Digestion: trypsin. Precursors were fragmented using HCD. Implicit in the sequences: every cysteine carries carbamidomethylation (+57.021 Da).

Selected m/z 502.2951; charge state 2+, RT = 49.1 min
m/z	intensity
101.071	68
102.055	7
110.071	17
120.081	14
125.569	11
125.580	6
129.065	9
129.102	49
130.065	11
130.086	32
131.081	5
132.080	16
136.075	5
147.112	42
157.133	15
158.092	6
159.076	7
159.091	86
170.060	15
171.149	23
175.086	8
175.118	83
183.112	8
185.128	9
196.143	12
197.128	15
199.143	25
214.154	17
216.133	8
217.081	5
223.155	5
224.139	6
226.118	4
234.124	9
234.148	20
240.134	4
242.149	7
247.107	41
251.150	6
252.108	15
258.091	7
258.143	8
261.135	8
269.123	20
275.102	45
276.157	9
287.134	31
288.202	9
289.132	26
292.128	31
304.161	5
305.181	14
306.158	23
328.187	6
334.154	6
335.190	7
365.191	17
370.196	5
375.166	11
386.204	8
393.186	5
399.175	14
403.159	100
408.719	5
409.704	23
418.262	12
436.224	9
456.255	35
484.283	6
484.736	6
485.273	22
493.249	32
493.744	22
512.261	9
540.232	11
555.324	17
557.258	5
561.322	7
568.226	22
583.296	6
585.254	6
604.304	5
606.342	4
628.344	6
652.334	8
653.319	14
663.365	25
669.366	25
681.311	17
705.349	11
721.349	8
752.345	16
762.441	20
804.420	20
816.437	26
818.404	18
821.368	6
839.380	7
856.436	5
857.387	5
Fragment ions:
101.071: a1
129.102: y1-H2O
147.112: y1
130.086: y1-NH3
663.365: y7
762.441: y8
234.148: y2
214.154: a2
216.133: y2-H2O
335.190: y3
242.149: b2
224.139: b2-H2O
606.342: y6
Interpretation: QIVGGTLTSK 0.99
Elemental formula: C43H78N12O15
Monoisotopic mass: 1002.5710 Da
Precursor mass error: +4.7 ppm
Cleavages seen: 6 of 9
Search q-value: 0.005
Neutral mass: 1002.576 Da
Residues whose order the peaks leave open: Q1-I2, G5-L7